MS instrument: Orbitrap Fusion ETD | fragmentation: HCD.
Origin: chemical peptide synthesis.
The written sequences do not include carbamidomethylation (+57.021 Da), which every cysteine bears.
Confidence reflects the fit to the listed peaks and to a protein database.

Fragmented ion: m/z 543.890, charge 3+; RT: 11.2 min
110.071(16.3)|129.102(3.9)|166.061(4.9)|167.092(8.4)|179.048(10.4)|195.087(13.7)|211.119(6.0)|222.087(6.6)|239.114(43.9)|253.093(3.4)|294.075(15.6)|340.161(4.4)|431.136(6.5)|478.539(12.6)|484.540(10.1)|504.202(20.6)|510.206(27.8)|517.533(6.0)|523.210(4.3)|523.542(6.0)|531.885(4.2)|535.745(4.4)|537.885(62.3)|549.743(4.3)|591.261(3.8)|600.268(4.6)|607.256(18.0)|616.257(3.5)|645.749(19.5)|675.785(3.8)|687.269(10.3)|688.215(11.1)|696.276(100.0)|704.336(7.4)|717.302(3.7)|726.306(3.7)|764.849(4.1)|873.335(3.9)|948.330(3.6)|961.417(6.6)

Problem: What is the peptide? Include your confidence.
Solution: THTGERPYPCHDC
How sure: 99%
Lower-ranked matches: -

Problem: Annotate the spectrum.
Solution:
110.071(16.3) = immonium H|129.102(3.9) = n/a|166.061(4.9) = n/a|167.092(8.4) = n/a|179.048(10.4) = y1+|195.087(13.7) = n/a|211.119(6.0) = a2+|222.087(6.6) = n/a|239.114(43.9) = b2+|253.093(3.4) = int(HD)|294.075(15.6) = y2+|340.161(4.4) = b3+|431.136(6.5) = y3+|478.539(12.6) = n/a|484.540(10.1) = n/a|504.202(20.6) = n/a|510.206(27.8) = y12+++|517.533(6.0) = n/a|523.210(4.3) = n/a|523.542(6.0) = n/a|531.885(4.2) = n/a|535.745(4.4) = n/a|537.885(62.3) = precursor-H2O+++|549.743(4.3) = n/a|591.261(3.8) = b10-H2O++|600.268(4.6) = b10++|607.256(18.0) = n/a|616.257(3.5) = n/a|645.749(19.5) = y10++|675.785(3.8) = n/a|687.269(10.3) = y11-H2O++|688.215(11.1) = y5+|696.276(100.0) = y11++|704.336(7.4) = n/a|717.302(3.7) = b12-H2O++|726.306(3.7) = b12++|764.849(4.1) = n/a|873.335(3.9) = n/a|948.330(3.6) = y7+|961.417(6.6) = n/a